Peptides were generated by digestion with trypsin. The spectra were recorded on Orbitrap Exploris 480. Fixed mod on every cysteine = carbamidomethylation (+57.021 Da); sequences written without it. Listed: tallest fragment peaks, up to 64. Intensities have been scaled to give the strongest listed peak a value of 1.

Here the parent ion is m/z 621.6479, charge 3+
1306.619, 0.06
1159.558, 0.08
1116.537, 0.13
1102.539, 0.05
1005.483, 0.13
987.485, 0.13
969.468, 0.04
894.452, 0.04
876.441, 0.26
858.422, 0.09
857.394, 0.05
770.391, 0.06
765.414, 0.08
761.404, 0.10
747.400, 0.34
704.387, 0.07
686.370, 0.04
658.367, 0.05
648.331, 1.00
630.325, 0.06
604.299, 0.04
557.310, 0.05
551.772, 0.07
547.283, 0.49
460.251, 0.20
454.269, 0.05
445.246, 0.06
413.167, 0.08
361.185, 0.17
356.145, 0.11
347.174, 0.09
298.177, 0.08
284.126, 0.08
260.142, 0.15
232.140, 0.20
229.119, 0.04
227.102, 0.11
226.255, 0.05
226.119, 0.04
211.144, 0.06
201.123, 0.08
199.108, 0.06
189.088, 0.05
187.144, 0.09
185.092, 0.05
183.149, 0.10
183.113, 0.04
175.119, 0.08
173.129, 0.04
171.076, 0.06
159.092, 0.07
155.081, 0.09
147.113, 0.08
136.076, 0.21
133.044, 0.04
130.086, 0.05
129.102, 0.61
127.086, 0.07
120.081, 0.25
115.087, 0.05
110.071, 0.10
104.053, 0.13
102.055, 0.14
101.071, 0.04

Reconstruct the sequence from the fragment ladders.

Since the precursor at m/z 621.6479 has charge 3+, its neutral mass is 1861.922 Da.

For the y series, read from the C-terminus and start from water plus a proton (19.018):
y1 175.119: +156.101 = R
y2 232.140: +57.021 = G
y3 361.185: +129.045 = E
y4 460.251: +99.066 = V
y5 547.283: +87.032 = S
y6 648.331: +101.048 = T
y7 747.400: +99.069 = V
y8 876.441: +129.041 = E
y9 1005.483: +129.042 = E
y10 1102.539: +97.056 = P
y11 1159.558: +57.019 = G
y12 1306.619: +147.061 = F
Between the last y ion and the whole peptide (MH+): 556.31 = residues not identified by this step

From a start of one proton (1.007), the b ions read from the N-terminal end:
b2 260.142: +259.135 = possibly K + M
b3 347.174: +87.032 = S
b5 557.310: +210.136 = possibly L/I + P
b7 761.404: +204.094 = possibly F + G
b? 1116.537: +355.133 = residues not identified by this step

Sequence with mass gaps: <259.135>S<210.136>FGPEEVTSVEGR.

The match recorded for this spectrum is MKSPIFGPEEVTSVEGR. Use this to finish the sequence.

259.135 Da is MK, whose residues add up to 259.135.
210.136 Da is PI, whose residues add up to 210.137.
Calculated mass 1861.924 Da; observed 1861.922 Da.

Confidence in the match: 98%
Fragment assignments:
  175.119 y1
  232.140 y2
  361.185 y3
  460.251 y4
  547.283 y5
  648.331 y6
  747.400 y7
  876.441 y8
  1005.483 y9
  1102.539 y10
  551.772 y10(2+)
  1159.558 y11
  1306.619 y12
  260.142 b2
  347.174 b3
  557.310 b5
  761.404 b7
  1116.537 b10
  630.325 y6-H2O
  686.370 b6-H2O
  127.086 int(GP-CO)
  155.081 int(GP)
  171.076 int(TS-H2O)
  173.129 int(VT-CO)
  183.113 int(VT-H2O)
  183.149 int(PI-CO)
  185.092 int(SP)
  189.088 int(TS)
  199.108 int(PE-CO)
  201.123 int(VT)
  211.144 int(PI)
  227.102 int(PE)
  229.119 int(EV)
  284.126 int(GPE)
  298.177 int(SPI)
  356.145 int(PEE)
  413.167 int(GPEE)
  445.246 int(SPIF)
  102.055 imm. E
  104.053 imm. M
  120.081 imm. F